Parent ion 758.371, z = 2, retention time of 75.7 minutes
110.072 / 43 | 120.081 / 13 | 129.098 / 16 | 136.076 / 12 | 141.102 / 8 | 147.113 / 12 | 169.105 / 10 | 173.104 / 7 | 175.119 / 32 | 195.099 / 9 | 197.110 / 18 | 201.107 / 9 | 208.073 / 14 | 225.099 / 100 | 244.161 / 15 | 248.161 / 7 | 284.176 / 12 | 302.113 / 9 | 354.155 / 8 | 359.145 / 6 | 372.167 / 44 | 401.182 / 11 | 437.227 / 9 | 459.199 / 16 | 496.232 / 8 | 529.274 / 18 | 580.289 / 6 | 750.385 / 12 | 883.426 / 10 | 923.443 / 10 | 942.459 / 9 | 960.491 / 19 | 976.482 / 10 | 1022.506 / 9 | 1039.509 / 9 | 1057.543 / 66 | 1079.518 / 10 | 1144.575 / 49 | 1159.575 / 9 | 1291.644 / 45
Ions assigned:
y1	175.119
y8	960.491
y9	1057.543
y9^2	529.274
y10	1144.575
y11	1291.644
b2	225.099
b3	372.167
b4	459.199
b10	1079.518
b3-18	354.155
Imm-H	110.072
Imm-F	120.081
Plausible peptides:
1. SHFSPPQNALFDR (high, 99%)
PTMs: none; Backbone bonds with an ion: 6 of 12; Protein: Sulfotransferase (LOC415852, A0A8V0Y3G4); Position in protein: 383-395; Taxon: Gallus gallus; Precursor neutral mass: 1514.727 Da; Order taken from the database: S1-H2, P6-L10, F11-D12

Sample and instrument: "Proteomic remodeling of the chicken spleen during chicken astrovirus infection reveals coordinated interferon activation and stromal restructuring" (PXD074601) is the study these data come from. The origin of the sample is Gallus gallus. Spleen homogenized in SDS buffer, FASP digestion with trypsin/LysC after TCEP reduction and MMTS alkylation; nanoAcquity UPLC RP-18 160 min gradient, Q Exactive, data-dependent top-12 MS/MS, label-free quantification. Proteins were subjected to digestion with trypsin. The data come from Q Exactive.